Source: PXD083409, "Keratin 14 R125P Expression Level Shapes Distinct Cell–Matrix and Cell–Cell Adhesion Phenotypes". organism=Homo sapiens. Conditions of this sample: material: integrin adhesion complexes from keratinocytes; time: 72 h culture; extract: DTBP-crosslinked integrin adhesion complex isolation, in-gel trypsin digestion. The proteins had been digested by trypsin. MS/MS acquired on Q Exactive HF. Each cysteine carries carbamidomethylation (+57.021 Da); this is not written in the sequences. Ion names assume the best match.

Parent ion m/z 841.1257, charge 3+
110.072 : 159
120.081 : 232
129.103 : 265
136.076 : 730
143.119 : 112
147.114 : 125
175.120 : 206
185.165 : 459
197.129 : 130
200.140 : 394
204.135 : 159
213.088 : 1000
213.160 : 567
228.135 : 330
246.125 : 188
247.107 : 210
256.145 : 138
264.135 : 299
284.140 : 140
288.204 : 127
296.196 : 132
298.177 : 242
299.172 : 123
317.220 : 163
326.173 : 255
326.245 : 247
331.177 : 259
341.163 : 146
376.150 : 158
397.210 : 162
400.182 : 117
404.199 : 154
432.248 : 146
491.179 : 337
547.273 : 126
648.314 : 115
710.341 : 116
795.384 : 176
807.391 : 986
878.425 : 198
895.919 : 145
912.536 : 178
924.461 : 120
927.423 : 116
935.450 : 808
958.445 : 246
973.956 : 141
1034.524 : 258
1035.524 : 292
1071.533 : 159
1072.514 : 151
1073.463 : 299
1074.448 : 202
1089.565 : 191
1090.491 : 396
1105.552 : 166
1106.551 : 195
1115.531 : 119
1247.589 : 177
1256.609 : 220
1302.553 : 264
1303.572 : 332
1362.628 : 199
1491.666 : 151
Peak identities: [(147.114, "y1"), (648.314, "y5"), (795.384, "y6"), (958.445, "y7"), (1071.533, "y8"), (1256.609, "y10"), (228.135, "b3"), (129.103, "y1-H2O"), (331.177, "y2-H2O"), (200.140, "a3"), (120.081, "F immonium"), (136.076, "Y immonium")]
Candidate sequences:
1. GAVDQLTRLVLVNALYFNGQW(+15.99)K [very low]
Observed mass: 2520.355 Da